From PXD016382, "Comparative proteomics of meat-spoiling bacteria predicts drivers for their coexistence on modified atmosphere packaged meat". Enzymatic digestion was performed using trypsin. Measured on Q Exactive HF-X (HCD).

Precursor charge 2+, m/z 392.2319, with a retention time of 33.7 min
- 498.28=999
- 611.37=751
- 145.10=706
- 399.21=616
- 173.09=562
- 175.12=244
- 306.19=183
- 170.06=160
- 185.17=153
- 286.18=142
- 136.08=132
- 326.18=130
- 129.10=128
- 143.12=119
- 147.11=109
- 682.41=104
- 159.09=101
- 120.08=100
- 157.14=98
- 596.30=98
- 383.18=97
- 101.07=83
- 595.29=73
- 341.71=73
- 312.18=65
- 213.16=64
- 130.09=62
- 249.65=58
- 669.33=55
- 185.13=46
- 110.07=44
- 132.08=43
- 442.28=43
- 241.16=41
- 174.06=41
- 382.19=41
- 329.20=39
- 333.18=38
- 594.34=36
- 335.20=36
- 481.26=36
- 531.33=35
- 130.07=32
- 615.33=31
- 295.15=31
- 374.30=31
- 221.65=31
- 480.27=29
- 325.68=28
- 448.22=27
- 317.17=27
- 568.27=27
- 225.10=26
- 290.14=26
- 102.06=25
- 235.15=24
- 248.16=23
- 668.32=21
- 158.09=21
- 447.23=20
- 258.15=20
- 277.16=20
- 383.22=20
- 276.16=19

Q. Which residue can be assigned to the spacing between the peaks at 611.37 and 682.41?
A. Gap: 71.04 | Match: alanine (A) | Residue mass: 71.04

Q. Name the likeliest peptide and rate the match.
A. TAIVSHR
Estimated confidence: firm

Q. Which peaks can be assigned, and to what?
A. {"imm H": 110.07, "a2": 145.10, "internal-AI-CO": 157.14, "y1-NH3": 158.09, "b2": 173.09, "y1": 175.12, "internal-AI": 185.13, "internal-IV-CO": 185.17, "internal-IV": 213.16, "internal-SH": 225.10, "y4++": 249.65, "b3": 286.18, "y2-NH3": 295.15, "y5++": 306.19, "y2": 312.18, "y6++": 341.71, "y3-NH3": 382.19, "prec-H2O++": 383.22, "y3": 399.21, "y4-H2O": 480.27, "y4-NH3": 481.26, "y4": 498.28, "y5": 611.37, "y6": 682.41}

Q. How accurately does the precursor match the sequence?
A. Against the calculated m/z of 392.2272, the error is +11.9 ppm.

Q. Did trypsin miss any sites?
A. Missed cleavages: none.

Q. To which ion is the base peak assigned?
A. For m/z 498.28, the assignment is y4: the last 4 residues (VSHR), charge 1+.

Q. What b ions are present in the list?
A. b2 and b3.